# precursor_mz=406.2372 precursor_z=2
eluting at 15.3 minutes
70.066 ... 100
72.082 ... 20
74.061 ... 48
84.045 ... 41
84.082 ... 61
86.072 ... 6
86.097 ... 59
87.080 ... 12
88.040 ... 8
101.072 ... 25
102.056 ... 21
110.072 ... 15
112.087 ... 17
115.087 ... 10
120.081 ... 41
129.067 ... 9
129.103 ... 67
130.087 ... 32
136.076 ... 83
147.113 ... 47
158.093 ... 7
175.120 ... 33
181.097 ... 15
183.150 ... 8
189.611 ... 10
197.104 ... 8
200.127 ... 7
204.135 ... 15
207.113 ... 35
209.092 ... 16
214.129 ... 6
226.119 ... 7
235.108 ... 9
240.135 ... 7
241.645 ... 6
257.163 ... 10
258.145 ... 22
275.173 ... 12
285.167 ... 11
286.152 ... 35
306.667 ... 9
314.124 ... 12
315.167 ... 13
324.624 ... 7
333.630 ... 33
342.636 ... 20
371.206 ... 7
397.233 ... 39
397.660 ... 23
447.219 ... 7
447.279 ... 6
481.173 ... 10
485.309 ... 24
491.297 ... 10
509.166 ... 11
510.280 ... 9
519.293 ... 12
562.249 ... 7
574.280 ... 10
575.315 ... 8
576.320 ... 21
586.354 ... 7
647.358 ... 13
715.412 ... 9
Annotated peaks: 147.113 y1; 275.173 y2; 485.309 y4; 586.354 y5; 226.119 b2; 129.103 y1-H2O; 130.087 y1-NH3; 257.163 y2-H2O; 258.145 y2-NH3; 285.167 y5-NH3²⁺; 209.092 b2-NH3; 519.293 b5-H2O; 647.358 b6-H2O; 101.072 a1; 397.233 precursor-H2O²⁺; 70.066 imm P; 74.061 imm T; 84.045 imm Q-NH3; 84.082 imm K-NH3; 86.097 imm L/I
Call: QPTPIQK
Certainty: 95%
Runners-up: none
Modifications: none; Elemental formula: C36H62N10O11; Calculated monoisotopic mass: 810.4600 Da; Precursor error: -0.1 ppm; Explained intensity: 49%; Source protein: Probable ATP-dependent RNA helicase DDX27 (DDX27, Q96GQ7); Observed mass: 810.460 Da; Order taken from the database: Q1-P2, P4-I5

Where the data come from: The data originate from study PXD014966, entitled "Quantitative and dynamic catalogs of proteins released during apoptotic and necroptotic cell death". Taxon: Homo sapiens. Sample details: treatment: vehicle (DMSO); time: 7 h; method: label-free. Cleavage enzyme: trypsin. Fragmentation type: HCD.